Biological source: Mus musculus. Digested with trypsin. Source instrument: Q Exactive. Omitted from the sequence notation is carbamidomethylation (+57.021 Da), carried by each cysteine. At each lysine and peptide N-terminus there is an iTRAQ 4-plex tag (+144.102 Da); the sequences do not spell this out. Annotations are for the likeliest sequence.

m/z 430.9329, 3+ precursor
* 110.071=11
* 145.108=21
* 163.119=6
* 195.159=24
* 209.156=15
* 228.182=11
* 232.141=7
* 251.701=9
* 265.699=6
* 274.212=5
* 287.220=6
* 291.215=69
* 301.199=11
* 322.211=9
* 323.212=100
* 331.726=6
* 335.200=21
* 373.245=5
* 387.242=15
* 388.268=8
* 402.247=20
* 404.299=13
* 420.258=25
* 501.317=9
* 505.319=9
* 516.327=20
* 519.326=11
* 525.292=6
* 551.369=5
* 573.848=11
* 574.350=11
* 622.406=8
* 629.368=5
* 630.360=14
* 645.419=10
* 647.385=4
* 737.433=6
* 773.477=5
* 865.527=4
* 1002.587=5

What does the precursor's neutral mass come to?
Mass (neutral) 1289.777 Da, computed as (m/z − 1.00728) × 3.

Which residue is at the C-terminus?
That is lysine (K).

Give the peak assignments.
291.215 y1
145.108 tag ion
335.200 b3++
404.299 y2
110.071 H immonium
505.319 y6++
622.406 y4
737.433 y5
551.369 y3

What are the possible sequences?
HKDAFLK - 99%

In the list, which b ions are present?
b3.

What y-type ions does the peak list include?
y1, y2, y3, y4, y5 and y6.

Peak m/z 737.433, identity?
That's y5 at m/z 737.433, in other words the last 5 residues (DAFLK), charge 1+.